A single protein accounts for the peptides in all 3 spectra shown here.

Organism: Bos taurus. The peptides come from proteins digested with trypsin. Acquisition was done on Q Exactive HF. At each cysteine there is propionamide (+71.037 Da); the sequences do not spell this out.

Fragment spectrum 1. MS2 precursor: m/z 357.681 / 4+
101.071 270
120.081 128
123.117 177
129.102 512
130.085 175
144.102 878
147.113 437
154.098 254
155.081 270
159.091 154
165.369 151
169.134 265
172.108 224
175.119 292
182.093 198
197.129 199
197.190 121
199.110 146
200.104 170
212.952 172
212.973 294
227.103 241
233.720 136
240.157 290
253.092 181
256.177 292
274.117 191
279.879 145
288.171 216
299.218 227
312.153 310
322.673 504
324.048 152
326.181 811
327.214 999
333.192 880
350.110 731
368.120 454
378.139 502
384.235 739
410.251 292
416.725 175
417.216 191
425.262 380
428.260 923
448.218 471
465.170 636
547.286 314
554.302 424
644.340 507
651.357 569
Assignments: y1 (175.119) | y3 (425.262) | y4 (554.302) | y5 (651.357) | y5++ (326.181) | b2 (253.092) | b3 (368.120) | b4 (465.170) | y7-H2O++ (416.725) | y7-NH3++ (417.216) | b3-H2O (350.110) | immonium Q (101.071)
Proposed peptide: DHDPLQAPELHR (confidence 99%)
Apparently also in the isolation window: RVATPVDWK, 3+, precursor 357.87. Ions: y1 (147.113) | b2 (256.177) | b3 (327.214) | y2 (333.192) | b4 (428.260) | y3 (448.218) | y4 (547.286) | y5 (644.340)

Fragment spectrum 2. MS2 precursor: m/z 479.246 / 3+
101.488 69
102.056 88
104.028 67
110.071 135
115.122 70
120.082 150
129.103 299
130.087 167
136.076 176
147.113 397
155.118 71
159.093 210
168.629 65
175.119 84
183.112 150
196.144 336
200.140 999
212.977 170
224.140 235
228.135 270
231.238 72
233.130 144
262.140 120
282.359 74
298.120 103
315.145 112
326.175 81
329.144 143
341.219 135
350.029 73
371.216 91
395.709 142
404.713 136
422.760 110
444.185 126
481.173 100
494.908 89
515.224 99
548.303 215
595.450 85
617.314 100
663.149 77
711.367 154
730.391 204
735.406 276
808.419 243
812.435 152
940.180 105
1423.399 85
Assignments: y1 (147.113) | y5 (548.303) | y6 (711.367) | y7 (808.419) | y7++ (404.713) | b2 (315.145) | b3 (444.185) | b4 (515.224) | y1-H2O (129.103) | y1-NH3 (130.087) | y7-H2O++ (395.709) | b2-NH3 (298.120) | int. QEA (329.144) | immonium E (102.056) | immonium Y (136.076) | immonium W (159.093)
Proposed peptide: WQEAIPYTQATK (confidence 99%)

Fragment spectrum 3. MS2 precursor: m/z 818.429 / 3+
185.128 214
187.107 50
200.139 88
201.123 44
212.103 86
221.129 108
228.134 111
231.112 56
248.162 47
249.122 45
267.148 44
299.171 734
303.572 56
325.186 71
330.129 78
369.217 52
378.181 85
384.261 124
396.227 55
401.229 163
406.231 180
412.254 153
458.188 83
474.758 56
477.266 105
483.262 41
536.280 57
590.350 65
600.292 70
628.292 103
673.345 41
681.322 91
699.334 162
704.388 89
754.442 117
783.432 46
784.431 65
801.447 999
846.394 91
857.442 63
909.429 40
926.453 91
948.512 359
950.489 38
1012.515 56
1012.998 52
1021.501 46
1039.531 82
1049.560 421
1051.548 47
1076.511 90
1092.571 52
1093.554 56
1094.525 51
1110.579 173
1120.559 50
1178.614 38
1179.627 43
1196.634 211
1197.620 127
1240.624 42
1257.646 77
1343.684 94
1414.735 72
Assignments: y2 (248.162) | y4 (406.231) | y5 (477.266) | y6 (590.350) | y7 (704.388) | y8 (801.447) | y8++ (401.229) | y9 (948.512) | y9++ (474.758) | y10 (1049.560) | y11 (1196.634) | y12 (1343.684) | y13 (1414.735) | y16++ (857.442) | y20++ (1021.501) | b2 (185.128) | b3 (299.171) | b4 (412.254) | b10 (926.453) | b11 (1039.531) | b12 (1110.579) | b13 (1257.646) | y8-H2O (783.432) | y8-NH3 (784.431) | y11-H2O (1178.614) | y20-H2O++ (1012.515) | y20-NH3++ (1012.998) | b10-NH3 (909.429) | b12-H2O (1092.571) | b12-NH3 (1093.554) | b13-NH3 (1240.624) | a4 (384.261) | int. LN-CO (200.139) | int. PN (212.103) | int. FT-CO (221.129) | int. LN (228.134) | int. FT-H2O (231.112) | int. FT (249.122) | int. NLP (325.186) | int. PNIA (396.227) | int. PSSGE (458.188) | y11-H2O M+1 (1179.627)
Proposed peptide: ALNLPSSGEGLAFFTFPNIASATK (confidence 99%)

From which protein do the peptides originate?
Heme oxygenase 1 (HMOX1, Q5E9F2).

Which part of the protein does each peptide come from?
WQEAIPYTQATK (102-113), ALNLPSSGEGLAFFTFPNIASATK (155-178), DHDPLQAPELHR (228-239).

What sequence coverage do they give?
Out of 289 residues, 48; that is 17%.